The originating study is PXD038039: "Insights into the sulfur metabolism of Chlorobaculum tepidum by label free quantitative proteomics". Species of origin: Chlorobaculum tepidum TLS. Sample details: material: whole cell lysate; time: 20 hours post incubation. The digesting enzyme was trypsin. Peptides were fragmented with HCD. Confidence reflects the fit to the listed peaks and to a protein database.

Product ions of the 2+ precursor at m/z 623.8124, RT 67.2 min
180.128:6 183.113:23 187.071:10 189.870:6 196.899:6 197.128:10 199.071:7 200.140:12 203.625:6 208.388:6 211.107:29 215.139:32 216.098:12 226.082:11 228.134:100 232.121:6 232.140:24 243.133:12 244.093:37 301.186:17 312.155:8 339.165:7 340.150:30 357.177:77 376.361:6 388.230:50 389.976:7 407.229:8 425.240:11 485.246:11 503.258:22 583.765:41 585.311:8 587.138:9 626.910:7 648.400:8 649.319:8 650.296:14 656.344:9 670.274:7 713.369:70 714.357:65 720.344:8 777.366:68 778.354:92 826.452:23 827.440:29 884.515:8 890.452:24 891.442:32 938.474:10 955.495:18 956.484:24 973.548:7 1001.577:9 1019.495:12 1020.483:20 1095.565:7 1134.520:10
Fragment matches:
- y2 +GR, 232.140
- y4 +GV, 388.230
- y7 +AM[+15.9949]N, 720.344
- y8 +G, 777.366
- y9 +L, 890.452
- y10 +E, 1019.495
- b2 +LN, 228.134
- b3 +E, 357.177
- y5-NH3, 485.246
- y6-CH4SO, 585.311
- y7-CH4SO, 656.344
- y8-CH4SO, 713.369
- y9-CH4SO, 826.452
- y10-CH4SO, 955.495
- b2-NH3, 211.107
- b3-H2O, 339.165
- b3-NH3, 340.150
- a2, 200.140
Rank 1: LNELGAM[+15.9949]NGVGR
Posterior probability: 0.99
Formula: C50H87N17O18S; Precursor mass error: -2.7 ppm; Matched intensity: 46%; Organism: Chlorobaculum tepidum; Order taken from the database: L1-N2, A6-N8, G9-V10, G11-R12